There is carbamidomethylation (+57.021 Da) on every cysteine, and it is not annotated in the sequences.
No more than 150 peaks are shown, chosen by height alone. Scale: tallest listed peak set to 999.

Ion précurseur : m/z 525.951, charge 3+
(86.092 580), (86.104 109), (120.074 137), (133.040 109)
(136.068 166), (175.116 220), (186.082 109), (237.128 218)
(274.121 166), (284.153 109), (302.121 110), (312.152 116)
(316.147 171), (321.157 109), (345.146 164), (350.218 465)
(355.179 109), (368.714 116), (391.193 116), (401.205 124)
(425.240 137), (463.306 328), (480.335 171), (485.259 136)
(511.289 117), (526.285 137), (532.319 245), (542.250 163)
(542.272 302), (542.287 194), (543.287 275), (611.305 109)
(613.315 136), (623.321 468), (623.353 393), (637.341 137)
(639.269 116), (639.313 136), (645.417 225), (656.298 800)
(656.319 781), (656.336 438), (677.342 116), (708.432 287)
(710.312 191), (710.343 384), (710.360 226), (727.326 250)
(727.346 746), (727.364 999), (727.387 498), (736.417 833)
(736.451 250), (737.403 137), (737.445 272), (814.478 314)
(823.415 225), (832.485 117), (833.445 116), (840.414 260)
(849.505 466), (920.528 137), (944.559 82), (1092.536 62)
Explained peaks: [(175.116, "y1"), (321.157, "y2-NH3"), (350.218, "b3"), (368.714, "b6++"), (463.306, "b4"), (485.259, "y3"), (542.272, "y4"), (623.321, "b5"), (656.319, "y5"), (710.312, "y6-NH3"), (727.346, "y6"), (736.417, "b6"), (823.415, "y7-NH3"), (849.505, "b7"), (920.528, "b8")]
ID: VHLLCLLANGFYR
Probability correct: 99%
Lower-ranked matches: none
Formula: C73H114N20O17S | Theoretical neutral mass: 1574.8392 Da | Matched intensity: 34% | Bond coverage: 9 of 12 | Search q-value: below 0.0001 | Neutral mass: 1574.831 Da

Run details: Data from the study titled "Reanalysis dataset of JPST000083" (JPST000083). organism=Homo sapiens. Sample details: strain: 414C2 induced pluripotent stem cell line; material: cells. Proteins were proteolysed with trypsin. Measurements were performed with TripleTOF 5600 as the instrument.